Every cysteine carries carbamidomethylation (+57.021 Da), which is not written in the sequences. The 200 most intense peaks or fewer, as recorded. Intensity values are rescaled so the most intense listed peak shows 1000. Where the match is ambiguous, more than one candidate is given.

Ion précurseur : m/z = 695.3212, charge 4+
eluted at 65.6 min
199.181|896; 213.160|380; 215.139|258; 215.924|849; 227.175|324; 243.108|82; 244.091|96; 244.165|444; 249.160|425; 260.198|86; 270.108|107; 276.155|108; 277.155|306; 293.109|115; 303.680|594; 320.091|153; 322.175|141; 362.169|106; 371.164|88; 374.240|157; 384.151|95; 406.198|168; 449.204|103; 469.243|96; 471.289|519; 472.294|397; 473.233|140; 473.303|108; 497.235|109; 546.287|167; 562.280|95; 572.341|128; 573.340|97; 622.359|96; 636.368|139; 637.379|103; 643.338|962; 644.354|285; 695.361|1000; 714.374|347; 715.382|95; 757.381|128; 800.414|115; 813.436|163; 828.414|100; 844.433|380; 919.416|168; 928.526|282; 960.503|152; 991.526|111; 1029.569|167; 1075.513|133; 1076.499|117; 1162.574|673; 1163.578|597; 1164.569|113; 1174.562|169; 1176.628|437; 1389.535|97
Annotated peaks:
  249.160 a2
  260.198 y2
  270.108 internal-PGD
  277.155 b2
  322.175 y6++
  374.240 y3
  384.151 internal-NPGD
  406.198 b3
  497.235 internal-PGDNI
  546.287 y5
  643.338 y6
  757.381 y7
  828.414 y8
Sequences that fit:
1. LYELNPEHM[+15.9949]THGYWYANPGDNIK 90%
Mods: oxidation on M9
Molecular formula: C126H176N32O38S
Share of listed intensity explained: 20%
Bonds covered: 8 of 22
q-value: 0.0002
Neutral mass: 2777.256 Da
Residues the ladder does not order: L1-Y2, L4-Y15, G19-D20, I22-K23

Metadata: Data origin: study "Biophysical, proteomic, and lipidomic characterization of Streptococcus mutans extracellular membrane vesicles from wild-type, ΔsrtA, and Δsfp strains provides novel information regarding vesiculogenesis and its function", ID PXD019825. The sample material stems from Streptococcus mutans serotype C. Sample conditions: material: cytoplasmic membrane; medium: Terleckyj defined medium; genotype: wild type. For digestion, trypsin was used. Recorded on Q Exactive HF.